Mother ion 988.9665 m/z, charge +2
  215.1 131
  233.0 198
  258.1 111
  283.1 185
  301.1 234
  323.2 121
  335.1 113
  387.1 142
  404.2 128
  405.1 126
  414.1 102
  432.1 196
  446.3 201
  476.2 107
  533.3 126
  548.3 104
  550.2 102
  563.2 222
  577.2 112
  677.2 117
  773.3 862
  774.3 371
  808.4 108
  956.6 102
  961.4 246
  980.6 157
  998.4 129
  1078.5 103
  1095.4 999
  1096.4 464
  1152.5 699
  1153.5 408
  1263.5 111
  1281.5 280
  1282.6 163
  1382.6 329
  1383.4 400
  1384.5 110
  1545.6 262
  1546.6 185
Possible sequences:
1. MTAGAYTEGPPQPLSAEEK (prob. 99%)
Calculated mass: 1975.9197 Da | Matched intensity: 78% | Backbone bonds with an ion: 11 of 18 | Neutral mass: 1975.918 Da
Fragment annotation:
| m/z | ion |
|---|---|
| 405.1 | y3 |
| 476.2 | y4 |
| 563.2 | y5 |
| 773.3 | y7 |
| 998.4 | y9 |
| 1095.4 | y10 |
| 548.3 | y10++ |
| 1152.5 | y11 |
| 1281.5 | y12 |
| 1382.6 | y13 |
| 1545.6 | y14 |
| 233.0 | b2 |
| 432.1 | b5 |
| 258.1 | y2-H2O |
| 387.1 | y3-H2O |
| 1078.5 | y10-NH3 |
| 1263.5 | y12-H2O |
| 215.1 | b2-H2O |
| 414.1 | b5-H2O |
| 577.2 | b6-H2O |
| 961.4 | b10-H2O |
| 404.2 | a5 |
| 774.3 | y7 13C |
| 1096.4 | y10 13C |
| 1153.5 | y11 13C |
| 1282.6 | y12 13C |
| 1546.6 | y14 13C |

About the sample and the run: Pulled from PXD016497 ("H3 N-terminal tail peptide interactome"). Sample from Xenopus laevis. Sample details: material: egg extract; extract: biotinylated H3.3 N-terminal tail peptide pull-down, streptavidin beads. Protein cleavage by trypsin. Measured on Orbitrap Fusion (HCD). MS2 resolution: low (0.5 m/z tolerance).